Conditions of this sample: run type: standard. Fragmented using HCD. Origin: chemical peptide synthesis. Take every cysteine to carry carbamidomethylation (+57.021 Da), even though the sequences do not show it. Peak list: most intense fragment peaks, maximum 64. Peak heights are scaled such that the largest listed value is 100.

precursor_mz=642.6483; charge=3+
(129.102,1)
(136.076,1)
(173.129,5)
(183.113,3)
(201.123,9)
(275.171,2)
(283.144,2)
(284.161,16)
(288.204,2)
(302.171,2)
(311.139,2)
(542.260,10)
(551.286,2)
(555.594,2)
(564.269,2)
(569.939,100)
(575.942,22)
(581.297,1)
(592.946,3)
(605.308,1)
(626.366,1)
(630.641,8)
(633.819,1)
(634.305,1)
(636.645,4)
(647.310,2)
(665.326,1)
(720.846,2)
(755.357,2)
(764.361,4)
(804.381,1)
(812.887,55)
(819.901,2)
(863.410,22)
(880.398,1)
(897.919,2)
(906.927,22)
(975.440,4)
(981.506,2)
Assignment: ISTPSFSSYYKGGFEQK, 99%
Chemical formula: C89H128N20O28; Precursor error: +1.2 ppm; Matched intensity: 58%; Order taken from the database: S7-K11, F14-E15, Q16-K17
What each peak is:
- 129.10: y1-H2O
- 136.08: imm. Y
- 173.13: a2
- 183.11: b2-H2O
- 201.12: b2
- 275.17: y2
- 284.16: b3-H2O
- 302.17: b3
- 542.26: y14+++
- 551.29: y4
- 575.94: y15+++
- 636.65: precursor-H2O+++
- 647.31: y11++
- 665.33: y6
- 720.85: y12++
- 755.36: y13-H2O++
- 764.36: y13++
- 804.38: y14-NH3++
- 812.89: y14++
- 863.41: y15++
- 897.92: y16-H2O++
- 906.93: y16++